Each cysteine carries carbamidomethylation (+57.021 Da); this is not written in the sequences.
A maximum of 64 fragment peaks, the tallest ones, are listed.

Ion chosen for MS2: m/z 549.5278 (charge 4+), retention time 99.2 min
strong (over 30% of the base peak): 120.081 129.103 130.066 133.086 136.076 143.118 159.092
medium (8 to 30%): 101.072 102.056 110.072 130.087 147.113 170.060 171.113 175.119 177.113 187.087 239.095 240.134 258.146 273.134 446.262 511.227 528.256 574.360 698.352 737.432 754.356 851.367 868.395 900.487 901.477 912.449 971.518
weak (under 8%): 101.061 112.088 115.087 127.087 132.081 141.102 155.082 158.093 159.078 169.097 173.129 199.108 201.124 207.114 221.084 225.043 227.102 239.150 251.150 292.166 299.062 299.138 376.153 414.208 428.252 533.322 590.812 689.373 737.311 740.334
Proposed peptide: GLQERNPENWAYYKGLEK
Certainty: 90%
PTMs: none | Calculated mass: 2194.0807 Da | Mass error: +0.6 ppm | Share of listed intensity explained: 58% | Source protein: N-alpha-acetyltransferase 15, NatA auxiliary subunit (NAA15, Q9BXJ9) | Order not shown by the fragments: G1-L2, Q3-N6, P7-W10, G15-E17
Explained peaks:
147.113 → y1
446.262 → y4
574.360 → y5
737.432 → y6
900.487 → y7
971.518 → y8
171.113 → b2
698.352 → b6
129.103 → y1-H2O
130.087 → y1-NH3
258.146 → y2-H2O
130.066 → y2-NH3(2+)
428.252 → y4-H2O
143.118 → a2
199.108 → int PE-CO
227.102 → int PE
292.166 → int YK
414.208 → int QER
528.256 → int QERN
101.072 → immonium Q
102.056 → immonium E
112.088 → immonium R-NH3
136.076 → immonium Y
159.092 → immonium W

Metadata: The origin of the sample is Homo sapiens. The sample: material: peripheral blood mononuclear cells; treatment: inflammatory stimulation; extract: cytoplasmic protein fraction; method: Q Exactive, shotgun LC-MS/MS. Proteins were proteolysed with trypsin. Peptide fragmentation: HCD.